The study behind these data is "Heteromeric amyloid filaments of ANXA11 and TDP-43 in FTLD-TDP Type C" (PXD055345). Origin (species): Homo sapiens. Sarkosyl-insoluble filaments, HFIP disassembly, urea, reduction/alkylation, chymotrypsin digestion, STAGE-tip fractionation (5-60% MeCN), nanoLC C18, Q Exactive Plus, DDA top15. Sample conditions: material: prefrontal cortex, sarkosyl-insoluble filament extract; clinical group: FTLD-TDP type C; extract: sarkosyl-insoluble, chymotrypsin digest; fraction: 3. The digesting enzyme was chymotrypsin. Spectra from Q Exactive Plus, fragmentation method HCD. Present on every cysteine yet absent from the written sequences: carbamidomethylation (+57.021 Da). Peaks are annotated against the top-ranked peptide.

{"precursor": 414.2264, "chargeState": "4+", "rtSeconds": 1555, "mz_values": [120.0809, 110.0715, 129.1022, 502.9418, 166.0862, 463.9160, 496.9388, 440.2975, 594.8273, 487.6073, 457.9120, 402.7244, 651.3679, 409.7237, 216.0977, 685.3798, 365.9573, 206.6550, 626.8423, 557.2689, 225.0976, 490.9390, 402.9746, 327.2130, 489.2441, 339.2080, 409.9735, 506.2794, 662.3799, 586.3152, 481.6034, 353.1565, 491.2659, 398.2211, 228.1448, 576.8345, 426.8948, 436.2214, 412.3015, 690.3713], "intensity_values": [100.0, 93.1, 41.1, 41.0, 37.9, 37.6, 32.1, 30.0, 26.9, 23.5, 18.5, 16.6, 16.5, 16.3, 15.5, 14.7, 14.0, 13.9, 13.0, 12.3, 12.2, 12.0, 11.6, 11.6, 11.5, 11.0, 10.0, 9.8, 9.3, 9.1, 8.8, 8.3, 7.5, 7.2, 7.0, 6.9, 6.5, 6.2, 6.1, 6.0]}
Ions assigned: {"y1+": 166.0862, "y5++": 339.2080, "y9++": 594.8273, "y10++": 651.3679, "y12+++": 506.2794, "b2+": 225.0976, "b3+": 353.1565, "b8++": 489.2441, "b11+++": 463.9160, "b12+++": 496.9388, "y9-NH3++": 586.3152, "parent-H2O++++": 409.7237, "parent-NH3++++": 409.9735, "internal SQ": 216.0977, "imm. H": 110.0715, "imm. F": 120.0809}
Best match: HSQIPREEQRKVF
Confidence in the match: 0.99
Molecular formula: C72H116N24O21
Bonds covered: 7 of 12
Measured neutral mass: 1652.876 Da
Order not shown by the fragments: P5-E8, Q9-K11